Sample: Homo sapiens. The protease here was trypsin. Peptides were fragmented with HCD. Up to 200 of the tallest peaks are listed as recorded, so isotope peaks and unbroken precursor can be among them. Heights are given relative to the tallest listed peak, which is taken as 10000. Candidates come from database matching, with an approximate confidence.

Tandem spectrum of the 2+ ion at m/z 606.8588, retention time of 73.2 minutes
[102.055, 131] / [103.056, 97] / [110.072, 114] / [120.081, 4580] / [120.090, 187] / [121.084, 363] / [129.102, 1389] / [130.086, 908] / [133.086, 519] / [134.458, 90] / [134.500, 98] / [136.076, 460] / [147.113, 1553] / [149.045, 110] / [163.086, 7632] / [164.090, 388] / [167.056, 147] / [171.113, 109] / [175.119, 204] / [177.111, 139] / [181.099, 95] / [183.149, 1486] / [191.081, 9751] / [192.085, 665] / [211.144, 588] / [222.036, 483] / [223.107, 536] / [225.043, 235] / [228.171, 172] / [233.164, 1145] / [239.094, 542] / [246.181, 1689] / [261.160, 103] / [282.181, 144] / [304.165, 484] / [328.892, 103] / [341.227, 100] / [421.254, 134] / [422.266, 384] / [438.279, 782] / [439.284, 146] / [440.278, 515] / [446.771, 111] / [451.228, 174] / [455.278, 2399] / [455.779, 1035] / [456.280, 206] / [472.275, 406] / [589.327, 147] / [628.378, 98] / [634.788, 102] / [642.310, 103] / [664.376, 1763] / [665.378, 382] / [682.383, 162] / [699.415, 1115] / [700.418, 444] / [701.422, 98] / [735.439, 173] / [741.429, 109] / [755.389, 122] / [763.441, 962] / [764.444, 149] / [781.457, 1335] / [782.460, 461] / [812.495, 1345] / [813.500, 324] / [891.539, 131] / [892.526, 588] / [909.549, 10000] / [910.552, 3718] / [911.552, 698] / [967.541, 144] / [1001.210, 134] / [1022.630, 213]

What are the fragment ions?
102.06  E immonium
120.08  F immonium
121.08  F immonium 13C
129.10  y1-H2O
130.09  y1-NH3
147.11  y1
163.09  a1
164.09  a1 13C
183.15  int IP-CO
191.08  b1
192.09  b1 13C
211.14  int IP
228.17  y2-H2O
246.18  y2
282.18  int PLA
304.17  b2
341.23  int LAR
438.28  int PLAR
439.28  int PLAR 13C
446.77  y8-NH3^2
455.28  y8^2
455.78  y8^2 13C
456.28  y8^2 13C2
472.28  y4
628.38  y5
664.38  int PLARPE
665.38  int PLARPE 13C
682.38  y6-NH3
699.42  y6
700.42  y6 13C
701.42  y6 13C2
812.50  y7
813.50  y7 13C
891.54  y8-H2O
892.53  y8-NH3
909.55  y8
910.55  y8 13C
911.55  y8 13C2
967.54  b8
1022.63  y9

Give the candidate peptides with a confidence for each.
#1 [+43.0058]-FIPLARPEVK [confident, 99%]

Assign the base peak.
The peak at m/z 909.549 belongs to y8, i.e. the last 8 residues (PLARPEVK), charge 1+.

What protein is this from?
Deoxynucleoside triphosphate triphosphohydrolase SAMHD1 (SAMHD1, Q9Y3Z3), residues 221 to 230.

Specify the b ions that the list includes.
b1, b2 and b8.

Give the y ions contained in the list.
y1, y2, y4, y5, y6, y7, y8 and y9.